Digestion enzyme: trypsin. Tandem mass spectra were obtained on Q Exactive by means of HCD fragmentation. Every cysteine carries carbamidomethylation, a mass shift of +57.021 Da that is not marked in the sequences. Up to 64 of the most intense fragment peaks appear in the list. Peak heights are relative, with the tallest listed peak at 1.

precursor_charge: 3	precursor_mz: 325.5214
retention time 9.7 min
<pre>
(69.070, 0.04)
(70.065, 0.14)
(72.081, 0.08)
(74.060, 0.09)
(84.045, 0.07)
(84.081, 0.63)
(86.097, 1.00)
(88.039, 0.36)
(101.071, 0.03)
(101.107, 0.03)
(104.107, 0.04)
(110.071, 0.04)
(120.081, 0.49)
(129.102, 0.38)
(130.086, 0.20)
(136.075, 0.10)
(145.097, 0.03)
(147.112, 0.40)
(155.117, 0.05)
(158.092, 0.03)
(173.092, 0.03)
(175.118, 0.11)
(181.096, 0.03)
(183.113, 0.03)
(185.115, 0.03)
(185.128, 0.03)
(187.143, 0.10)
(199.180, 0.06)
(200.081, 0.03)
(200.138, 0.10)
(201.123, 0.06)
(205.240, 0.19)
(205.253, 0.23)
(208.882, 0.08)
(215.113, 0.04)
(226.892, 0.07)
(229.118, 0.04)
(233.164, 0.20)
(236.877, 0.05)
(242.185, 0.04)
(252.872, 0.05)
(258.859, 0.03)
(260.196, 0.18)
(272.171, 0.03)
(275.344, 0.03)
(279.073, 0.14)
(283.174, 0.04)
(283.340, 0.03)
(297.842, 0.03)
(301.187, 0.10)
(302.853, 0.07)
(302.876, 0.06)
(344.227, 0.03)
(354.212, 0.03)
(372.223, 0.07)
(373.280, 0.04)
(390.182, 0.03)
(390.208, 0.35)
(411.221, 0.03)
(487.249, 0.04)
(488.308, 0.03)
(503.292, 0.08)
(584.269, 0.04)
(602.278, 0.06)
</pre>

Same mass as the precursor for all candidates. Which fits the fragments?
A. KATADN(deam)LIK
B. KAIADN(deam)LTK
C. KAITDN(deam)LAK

A; KATADN(deam)LIK.

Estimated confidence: secure, 99%
Assignments: 74.06 = y1++; 84.08 = immonium K-NH3; 86.10 = immonium L/I; 88.04 = immonium D; 101.11 = a1+; 129.10 = y1-H2O+; 130.09 = y1-NH3+; 147.11 = y1+; 183.11 = b2-NH3+; 187.14 = y3++; 200.14 = b2+; 242.19 = y2-H2O+; 260.20 = y2+; 283.17 = b3-H2O+; 301.19 = b3+; 344.23 = a4+; 354.21 = b4-H2O+; 372.22 = b4+; 373.28 = y3+; 487.25 = b5+; 488.31 = y4+; 584.27 = b6-H2O+; 602.28 = b6+